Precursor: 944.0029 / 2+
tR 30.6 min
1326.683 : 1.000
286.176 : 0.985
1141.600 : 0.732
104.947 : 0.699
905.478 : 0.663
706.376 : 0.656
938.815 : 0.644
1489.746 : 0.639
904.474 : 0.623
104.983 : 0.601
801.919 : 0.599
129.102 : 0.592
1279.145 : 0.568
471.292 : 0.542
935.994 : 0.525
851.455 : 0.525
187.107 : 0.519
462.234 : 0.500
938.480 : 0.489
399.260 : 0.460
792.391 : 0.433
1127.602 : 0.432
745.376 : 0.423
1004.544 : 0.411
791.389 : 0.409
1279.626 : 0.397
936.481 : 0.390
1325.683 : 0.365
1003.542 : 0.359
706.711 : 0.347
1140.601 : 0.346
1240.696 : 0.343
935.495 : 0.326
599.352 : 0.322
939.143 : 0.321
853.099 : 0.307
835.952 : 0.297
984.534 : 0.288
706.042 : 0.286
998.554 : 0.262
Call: SVVLYGQHVLGEELTSR [0.99]
Mass error: +0.8 ppm | Share of listed intensity explained: 33% | Organism: Akkermansia muciniphila | Precursor neutral mass: 1885.991 Da
What each peak is: y(7) 791.389 | y(8) 904.474 | y(9) 1003.542 | y(10) 1140.601 | y(12) 1325.683 | b(2) 187.107 | b(3) 286.176 | b(4) 399.260 | p-17(2+) 935.495 | int. LYGQ 462.234 | y(8) 13C 905.478 | p-17(2+) 13C 935.994 | y(9) 13C 1004.544

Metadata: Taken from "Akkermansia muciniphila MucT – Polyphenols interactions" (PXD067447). The analysed material came from Akkermansia muciniphila ATCC BAA-835. Sample conditions: strain: MucT (ATCC BAA-835); material: cells; medium: basal medium; treatment: vehicle control; time: 12 h. The protease here was trypsin. Measured on Orbitrap Exploris 480 (HCD).